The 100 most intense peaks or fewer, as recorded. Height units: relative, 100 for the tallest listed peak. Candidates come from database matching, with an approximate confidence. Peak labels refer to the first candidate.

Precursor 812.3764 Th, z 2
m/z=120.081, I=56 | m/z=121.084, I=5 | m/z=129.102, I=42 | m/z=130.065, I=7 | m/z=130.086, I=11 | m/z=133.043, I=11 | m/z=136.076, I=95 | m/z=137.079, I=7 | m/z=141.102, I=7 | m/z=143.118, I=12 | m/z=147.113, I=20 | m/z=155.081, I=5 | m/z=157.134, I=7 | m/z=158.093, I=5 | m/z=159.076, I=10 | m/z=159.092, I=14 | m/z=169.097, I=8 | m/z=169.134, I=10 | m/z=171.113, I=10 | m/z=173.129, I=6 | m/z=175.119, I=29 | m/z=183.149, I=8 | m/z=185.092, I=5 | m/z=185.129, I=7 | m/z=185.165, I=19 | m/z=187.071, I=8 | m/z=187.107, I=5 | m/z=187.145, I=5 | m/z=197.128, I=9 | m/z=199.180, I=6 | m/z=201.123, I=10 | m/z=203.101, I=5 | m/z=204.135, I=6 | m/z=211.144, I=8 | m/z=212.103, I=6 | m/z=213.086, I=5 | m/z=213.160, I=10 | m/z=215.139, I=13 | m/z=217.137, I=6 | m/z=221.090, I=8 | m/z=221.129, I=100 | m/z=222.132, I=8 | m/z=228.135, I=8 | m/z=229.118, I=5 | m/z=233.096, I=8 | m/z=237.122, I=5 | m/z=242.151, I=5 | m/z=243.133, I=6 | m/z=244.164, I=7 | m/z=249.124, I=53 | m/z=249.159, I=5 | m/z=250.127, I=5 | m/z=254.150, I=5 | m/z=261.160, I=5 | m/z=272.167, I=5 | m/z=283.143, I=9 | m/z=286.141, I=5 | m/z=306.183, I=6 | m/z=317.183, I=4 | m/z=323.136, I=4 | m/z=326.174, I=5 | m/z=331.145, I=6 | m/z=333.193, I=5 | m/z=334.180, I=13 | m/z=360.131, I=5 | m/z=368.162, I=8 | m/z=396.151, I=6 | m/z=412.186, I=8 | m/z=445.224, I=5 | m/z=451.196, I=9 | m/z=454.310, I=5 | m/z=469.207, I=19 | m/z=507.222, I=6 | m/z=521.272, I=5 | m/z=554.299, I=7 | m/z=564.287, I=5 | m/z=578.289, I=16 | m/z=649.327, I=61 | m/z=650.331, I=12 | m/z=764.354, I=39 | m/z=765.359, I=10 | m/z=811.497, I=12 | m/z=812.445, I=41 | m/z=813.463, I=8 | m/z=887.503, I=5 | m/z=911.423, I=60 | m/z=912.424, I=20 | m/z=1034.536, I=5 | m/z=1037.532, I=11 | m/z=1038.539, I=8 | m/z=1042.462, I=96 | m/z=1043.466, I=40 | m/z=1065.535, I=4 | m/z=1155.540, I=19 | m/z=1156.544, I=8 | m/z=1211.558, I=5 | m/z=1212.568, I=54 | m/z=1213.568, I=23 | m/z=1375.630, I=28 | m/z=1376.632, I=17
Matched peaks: 175.119: y1 | 521.272: y5 | 578.289: y6 | 649.327: y7 | 764.354: y8 | 911.423: y9 | 1042.462: y10 | 1155.540: y11 | 1212.568: y12 | 1375.630: y13 | 249.124: b2 | 412.186: b3 | 469.207: b4 | 158.093: y1-NH3 | 451.196: b4-H2O | 564.287: b5-H2O | 221.129: a2 | 143.118: internal GI-CO | 159.076: internal TG | 171.113: internal GI | 187.071: internal DA | 221.090: internal YG | 368.162: internal FYG | 120.081: F immonium | 136.076: Y immonium | 121.084: F immonium isotope | 137.079: Y immonium isotope | 222.132: a2 isotope | 250.127: b2 isotope | 650.331: y7 isotope | 765.359: y8 isotope | 912.424: y9 isotope | 1043.466: y10 isotope | 1156.544: y11 isotope | 1213.568: y12 isotope | 1376.632: y13 isotope
Sequences that fit:
1. TFYGIMFDAGSTGTR (0.99)
Modified residues: none; Molecular formula: C72H106N18O23S; Calculated monoisotopic mass: 1622.7399 Da; Explained intensity: 64%; Cleavages seen: 10 of 14; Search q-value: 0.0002; Precursor neutral mass: 1622.738 Da

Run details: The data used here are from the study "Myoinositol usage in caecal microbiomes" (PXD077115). The sample analysed here came from Gallus gallus. Sample details: material: enrichment culture cell pellet from caecal digesta; treatment: 13C-labelled myo-inositol, 1 mM; dose: 1 mM; time: 8 hour incubation; medium: anaerobic minimal medium, 39 °C. The enzyme used for digestion was trypsin. Acquired on Q Exactive HF with HCD.